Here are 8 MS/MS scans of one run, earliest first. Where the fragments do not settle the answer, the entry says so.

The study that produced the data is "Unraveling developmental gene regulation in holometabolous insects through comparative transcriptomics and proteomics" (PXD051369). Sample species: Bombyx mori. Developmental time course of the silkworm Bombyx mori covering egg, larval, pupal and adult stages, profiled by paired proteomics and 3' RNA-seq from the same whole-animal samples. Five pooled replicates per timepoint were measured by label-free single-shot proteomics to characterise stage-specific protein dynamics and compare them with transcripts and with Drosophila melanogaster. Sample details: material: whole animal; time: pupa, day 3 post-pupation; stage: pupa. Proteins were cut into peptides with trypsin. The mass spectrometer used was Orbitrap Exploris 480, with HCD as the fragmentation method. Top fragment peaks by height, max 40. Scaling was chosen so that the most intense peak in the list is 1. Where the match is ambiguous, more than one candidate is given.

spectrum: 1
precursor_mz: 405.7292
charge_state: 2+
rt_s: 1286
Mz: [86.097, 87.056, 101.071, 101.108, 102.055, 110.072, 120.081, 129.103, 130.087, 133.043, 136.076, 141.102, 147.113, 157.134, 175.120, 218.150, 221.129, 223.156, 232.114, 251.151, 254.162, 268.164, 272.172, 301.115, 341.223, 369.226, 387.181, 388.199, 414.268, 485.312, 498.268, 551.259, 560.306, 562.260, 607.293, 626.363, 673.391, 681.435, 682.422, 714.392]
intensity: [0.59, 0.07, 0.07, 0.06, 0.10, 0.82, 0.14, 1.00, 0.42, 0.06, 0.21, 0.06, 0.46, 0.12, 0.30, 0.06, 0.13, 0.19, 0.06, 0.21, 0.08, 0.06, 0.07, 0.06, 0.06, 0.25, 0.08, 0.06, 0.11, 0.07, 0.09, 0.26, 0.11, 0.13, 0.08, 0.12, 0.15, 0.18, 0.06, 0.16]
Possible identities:
1. HLEGNIK 0.80
Labelled peaks:
129.103 y1-H2O
110.072 Imm-H
86.097 Imm-L/I
147.113 y1
130.087 y1-NH3
551.259 b5
251.151 b2
223.156 a2
673.391 y6
560.306 y5
102.055 Imm-E
87.056 Imm-N
101.108 Imm-K
301.115 EGN internal

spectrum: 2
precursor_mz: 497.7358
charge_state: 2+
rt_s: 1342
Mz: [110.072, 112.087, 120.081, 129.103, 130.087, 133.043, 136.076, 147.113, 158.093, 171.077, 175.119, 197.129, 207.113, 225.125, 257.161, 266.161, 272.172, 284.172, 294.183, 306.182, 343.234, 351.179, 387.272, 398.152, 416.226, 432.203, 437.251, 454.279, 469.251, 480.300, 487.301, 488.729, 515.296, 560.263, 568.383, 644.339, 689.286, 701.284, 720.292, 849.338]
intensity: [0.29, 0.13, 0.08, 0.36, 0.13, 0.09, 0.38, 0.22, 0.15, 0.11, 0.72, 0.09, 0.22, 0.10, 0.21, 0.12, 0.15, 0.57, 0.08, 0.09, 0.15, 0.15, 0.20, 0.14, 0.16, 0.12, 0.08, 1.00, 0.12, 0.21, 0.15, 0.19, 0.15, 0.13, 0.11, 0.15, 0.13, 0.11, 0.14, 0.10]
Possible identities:
1. TSTSSMQPR 0.25
Labelled peaks:
175.119 y1
488.729 prec-H2O(2+)
158.093 y1-NH3
272.172 y2
112.087 Imm-R-NH3
171.077 b2-H2O
Apparently also in the isolation window: RATSVEEC[+57.0215]QC[+57.0215]PR/3 at m/z 498.23, with b4 416.226, y3 432.203, b5 515.296, y4 560.263, b6 644.339, y5 720.292, y6 849.338

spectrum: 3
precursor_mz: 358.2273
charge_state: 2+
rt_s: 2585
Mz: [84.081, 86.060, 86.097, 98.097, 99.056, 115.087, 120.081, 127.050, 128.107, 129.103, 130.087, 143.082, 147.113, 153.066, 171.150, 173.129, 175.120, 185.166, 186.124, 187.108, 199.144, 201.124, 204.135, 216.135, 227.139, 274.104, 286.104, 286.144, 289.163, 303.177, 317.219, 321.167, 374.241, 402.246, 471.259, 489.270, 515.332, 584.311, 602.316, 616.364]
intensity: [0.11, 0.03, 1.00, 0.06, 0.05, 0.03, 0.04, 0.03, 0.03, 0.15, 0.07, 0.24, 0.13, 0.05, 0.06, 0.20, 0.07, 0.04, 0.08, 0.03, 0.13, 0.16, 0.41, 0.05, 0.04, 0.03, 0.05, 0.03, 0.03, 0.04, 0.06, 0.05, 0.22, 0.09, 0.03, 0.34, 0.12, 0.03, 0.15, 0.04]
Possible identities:
1. SIIVGAR 0.50
Labelled peaks:
86.097 Imm-L/I
173.129 a2
201.124 b2
515.332 y5
402.246 y4
175.120 y1
303.177 y3

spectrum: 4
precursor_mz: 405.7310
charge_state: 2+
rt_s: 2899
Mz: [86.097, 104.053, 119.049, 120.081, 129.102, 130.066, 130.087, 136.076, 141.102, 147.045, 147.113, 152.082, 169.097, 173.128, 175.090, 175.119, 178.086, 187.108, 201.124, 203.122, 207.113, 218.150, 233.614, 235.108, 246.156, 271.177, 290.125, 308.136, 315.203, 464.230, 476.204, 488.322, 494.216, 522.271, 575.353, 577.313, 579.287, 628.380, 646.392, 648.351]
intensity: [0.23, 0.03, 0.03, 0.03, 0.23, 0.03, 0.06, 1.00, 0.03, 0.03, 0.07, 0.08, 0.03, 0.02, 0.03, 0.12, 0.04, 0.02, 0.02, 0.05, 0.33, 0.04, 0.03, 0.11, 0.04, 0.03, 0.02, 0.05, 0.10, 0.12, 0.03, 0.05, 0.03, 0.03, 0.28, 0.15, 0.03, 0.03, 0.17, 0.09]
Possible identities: not identified

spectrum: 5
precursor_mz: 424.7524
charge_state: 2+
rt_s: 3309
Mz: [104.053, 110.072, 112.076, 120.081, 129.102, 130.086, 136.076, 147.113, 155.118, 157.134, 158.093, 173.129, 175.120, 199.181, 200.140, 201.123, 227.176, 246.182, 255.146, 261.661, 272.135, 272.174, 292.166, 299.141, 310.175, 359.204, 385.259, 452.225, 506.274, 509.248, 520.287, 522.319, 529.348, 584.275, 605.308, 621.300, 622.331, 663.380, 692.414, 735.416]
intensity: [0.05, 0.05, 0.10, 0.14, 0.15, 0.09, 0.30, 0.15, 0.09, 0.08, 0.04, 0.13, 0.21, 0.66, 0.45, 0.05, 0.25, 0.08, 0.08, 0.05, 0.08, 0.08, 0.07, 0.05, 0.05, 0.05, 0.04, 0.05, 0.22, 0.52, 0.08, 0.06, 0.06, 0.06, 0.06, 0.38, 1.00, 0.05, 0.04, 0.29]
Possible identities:
1. ILIGYNR 0.95
Labelled peaks:
622.331 y5
199.181 a2
509.248 y4
136.076 Imm-Y
735.416 y6
227.176 b2
175.120 y1
272.135 y2-NH3
605.308 y5-NH3
452.225 y3
158.093 y1-NH3

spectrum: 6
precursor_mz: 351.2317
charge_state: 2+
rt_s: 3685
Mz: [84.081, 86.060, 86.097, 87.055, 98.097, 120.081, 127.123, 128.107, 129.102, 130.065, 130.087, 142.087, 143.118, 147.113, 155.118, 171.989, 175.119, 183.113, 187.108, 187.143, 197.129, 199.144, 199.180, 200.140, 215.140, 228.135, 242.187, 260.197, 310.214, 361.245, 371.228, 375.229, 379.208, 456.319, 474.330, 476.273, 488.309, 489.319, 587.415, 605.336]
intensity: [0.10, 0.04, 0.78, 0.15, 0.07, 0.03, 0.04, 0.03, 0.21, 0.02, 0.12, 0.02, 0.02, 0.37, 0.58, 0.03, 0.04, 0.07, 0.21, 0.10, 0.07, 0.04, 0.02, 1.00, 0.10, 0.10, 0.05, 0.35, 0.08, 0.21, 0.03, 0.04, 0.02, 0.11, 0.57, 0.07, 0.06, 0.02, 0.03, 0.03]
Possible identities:
1. GGILTLK 0.90
Labelled peaks:
200.140 a3
86.097 Imm-L/I
474.330 y4
147.113 y1
260.197 y2
129.102 y1-H2O
361.245 y3
87.055 a2
130.087 y1-NH3
456.319 y4-H2O
84.081 Imm-K-NH3
215.140 LT internal
228.135 b3
187.143 LT-CO internal
197.129 LT-H2O internal
242.187 y2-H2O
587.415 y5

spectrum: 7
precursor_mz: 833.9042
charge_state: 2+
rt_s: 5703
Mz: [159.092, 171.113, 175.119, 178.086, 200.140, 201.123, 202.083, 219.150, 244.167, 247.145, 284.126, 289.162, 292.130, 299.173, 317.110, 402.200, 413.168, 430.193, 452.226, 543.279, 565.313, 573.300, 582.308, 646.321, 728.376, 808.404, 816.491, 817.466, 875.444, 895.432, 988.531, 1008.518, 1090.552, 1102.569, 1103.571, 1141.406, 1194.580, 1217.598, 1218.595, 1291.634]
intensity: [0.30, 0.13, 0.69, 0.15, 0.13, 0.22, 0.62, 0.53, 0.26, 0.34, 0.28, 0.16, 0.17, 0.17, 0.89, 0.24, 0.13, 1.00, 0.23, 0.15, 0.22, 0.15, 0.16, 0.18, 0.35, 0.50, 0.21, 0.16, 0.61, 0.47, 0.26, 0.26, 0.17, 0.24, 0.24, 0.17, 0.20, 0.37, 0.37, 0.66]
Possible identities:
1. FVEPGELSPEFPYR 0.90
Labelled peaks:
175.119 y1
1291.634 y11
219.150 a2
808.404 y6
895.432 y7
247.145 b2
284.126 EPG internal
1008.518 y8
1194.580 y10
646.321 y11(2+)
582.308 y4
413.168 EPGE internal

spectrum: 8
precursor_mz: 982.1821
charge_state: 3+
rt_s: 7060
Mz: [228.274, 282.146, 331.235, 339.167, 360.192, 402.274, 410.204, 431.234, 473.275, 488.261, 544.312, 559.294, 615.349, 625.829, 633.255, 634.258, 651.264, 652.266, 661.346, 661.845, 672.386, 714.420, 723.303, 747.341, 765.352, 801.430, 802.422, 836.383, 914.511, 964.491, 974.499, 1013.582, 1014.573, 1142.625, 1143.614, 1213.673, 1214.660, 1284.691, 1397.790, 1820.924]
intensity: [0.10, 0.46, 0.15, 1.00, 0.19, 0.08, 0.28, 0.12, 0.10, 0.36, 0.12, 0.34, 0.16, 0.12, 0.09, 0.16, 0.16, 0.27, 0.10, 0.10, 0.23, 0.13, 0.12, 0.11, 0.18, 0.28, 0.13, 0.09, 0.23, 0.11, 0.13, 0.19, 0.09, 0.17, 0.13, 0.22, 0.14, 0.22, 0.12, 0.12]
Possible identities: no reliable match